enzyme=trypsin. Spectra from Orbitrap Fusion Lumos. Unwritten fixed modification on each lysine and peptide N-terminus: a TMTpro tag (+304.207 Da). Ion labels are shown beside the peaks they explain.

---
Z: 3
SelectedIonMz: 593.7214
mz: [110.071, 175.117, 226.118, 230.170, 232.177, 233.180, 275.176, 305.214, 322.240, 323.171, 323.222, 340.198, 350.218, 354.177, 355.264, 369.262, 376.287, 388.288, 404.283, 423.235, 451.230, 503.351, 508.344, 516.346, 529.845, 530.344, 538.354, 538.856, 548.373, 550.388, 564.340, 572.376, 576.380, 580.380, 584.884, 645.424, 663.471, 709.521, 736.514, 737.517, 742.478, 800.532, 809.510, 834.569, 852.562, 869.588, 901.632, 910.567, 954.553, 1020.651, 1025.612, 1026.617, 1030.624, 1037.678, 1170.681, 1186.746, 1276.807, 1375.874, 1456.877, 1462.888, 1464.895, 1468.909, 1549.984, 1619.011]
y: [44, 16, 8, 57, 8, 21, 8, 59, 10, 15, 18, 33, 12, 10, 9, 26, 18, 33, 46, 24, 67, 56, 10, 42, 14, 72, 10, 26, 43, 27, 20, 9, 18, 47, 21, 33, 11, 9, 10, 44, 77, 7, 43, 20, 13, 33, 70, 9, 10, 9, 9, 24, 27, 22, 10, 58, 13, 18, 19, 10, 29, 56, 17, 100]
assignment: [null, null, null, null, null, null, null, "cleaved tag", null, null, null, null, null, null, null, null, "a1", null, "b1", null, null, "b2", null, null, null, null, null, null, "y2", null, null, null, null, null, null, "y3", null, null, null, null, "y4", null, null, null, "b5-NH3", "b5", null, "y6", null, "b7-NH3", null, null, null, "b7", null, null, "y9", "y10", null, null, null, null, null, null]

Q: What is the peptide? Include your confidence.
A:
* VVPLRPAPPPK (near certain, 99%)

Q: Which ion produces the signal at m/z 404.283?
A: That's b1 at m/z 404.283, in other words the first residue (V), charge 1+.